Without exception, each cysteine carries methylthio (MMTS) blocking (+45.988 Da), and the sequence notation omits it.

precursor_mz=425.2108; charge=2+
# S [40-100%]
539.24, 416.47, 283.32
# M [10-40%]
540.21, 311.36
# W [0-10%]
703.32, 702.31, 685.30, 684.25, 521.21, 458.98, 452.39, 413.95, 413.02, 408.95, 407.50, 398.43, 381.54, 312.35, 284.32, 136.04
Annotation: 452.39 is y4+; 539.24 is y5+ +S; 702.31 is y6+ +Y; 311.36 is b2+ +FY; 283.32 is a2+; 416.47 is precursor-H2O++; 540.21 is y5+ iso1
Interpretation: FYSAYAK
P(correct): 99%
Modifications: none
Chemical formula: C42H56N8O11
Monoisotopic mass: 848.4069 Da
Mass error: +0.2 ppm
Backbone bonds with an ion: 3 of 6
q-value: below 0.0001
Source protein: J domain-containing protein (BEMITA_LOCUS5059, A0A9P0A406)
Position in protein: 124-130
Taxon: Bemisia tabaci
Neutral mass: 848.407 Da

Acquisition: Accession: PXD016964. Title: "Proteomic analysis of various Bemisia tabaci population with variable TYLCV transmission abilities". Source species: Bemisia tabaci. Sample conditions: material: whole adult insects; medium: cotton seedlings. Digested with trypsin. The mass spectrometer used for acquisition was LTQ Orbitrap Velos. The fragment scans are low resolution (about ±0.5 m/z).